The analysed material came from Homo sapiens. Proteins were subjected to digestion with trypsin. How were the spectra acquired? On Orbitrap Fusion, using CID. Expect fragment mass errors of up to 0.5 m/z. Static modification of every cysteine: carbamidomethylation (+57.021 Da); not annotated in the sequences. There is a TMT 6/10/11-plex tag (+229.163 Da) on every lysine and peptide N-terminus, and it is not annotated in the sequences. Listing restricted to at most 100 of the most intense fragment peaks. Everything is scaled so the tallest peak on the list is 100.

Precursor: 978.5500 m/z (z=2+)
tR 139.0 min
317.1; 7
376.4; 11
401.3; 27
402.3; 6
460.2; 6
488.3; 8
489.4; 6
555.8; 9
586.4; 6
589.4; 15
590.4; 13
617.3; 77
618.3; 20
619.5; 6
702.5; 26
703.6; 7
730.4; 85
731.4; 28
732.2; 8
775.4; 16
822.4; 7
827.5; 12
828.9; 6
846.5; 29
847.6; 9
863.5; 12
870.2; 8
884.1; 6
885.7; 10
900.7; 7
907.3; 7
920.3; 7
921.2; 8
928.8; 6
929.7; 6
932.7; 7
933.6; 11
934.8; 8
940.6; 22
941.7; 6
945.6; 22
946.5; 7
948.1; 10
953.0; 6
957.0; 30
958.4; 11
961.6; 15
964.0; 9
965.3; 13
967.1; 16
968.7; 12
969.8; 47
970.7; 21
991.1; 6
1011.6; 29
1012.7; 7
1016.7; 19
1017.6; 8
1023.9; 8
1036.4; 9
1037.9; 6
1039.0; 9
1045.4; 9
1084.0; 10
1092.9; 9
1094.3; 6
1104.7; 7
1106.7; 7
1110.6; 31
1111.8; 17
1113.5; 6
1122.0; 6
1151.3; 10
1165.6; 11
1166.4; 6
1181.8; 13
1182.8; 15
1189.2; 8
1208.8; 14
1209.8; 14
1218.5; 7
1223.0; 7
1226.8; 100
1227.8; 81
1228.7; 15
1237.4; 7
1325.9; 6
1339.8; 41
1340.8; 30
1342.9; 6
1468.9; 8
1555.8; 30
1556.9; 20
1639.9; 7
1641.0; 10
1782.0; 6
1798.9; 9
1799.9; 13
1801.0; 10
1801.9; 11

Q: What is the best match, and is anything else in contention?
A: {"SGNELPLAVASTADLIR": 0.99}

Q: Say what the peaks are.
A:
401.3  y3
775.4  y7
846.5  y8
945.6  y9
1016.7  y10
1226.8  y12
1339.8  y13
1468.9  y14
1639.9  y16
317.1  b1
488.3  b3
617.3  b4
730.4  b5
827.5  b6
940.6  b7
1011.6  b8
1110.6  b9
1181.8  b10
1555.8  b14
1782.0  b16
1208.8  y12-H2O
460.2  a3
589.4  a4
702.5  a5
969.8  p-H2O++
402.3  y3 isotope
618.3  b4 isotope
731.4  b5 isotope
847.6  y8 isotope
941.7  b7 isotope
946.5  y9 isotope
1012.7  b8 isotope
1017.6  y10 isotope
1111.8  b9 isotope
1227.8  y12 isotope
1340.8  y13 isotope
1556.9  b14 isotope

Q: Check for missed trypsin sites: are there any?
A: No missed cleavages.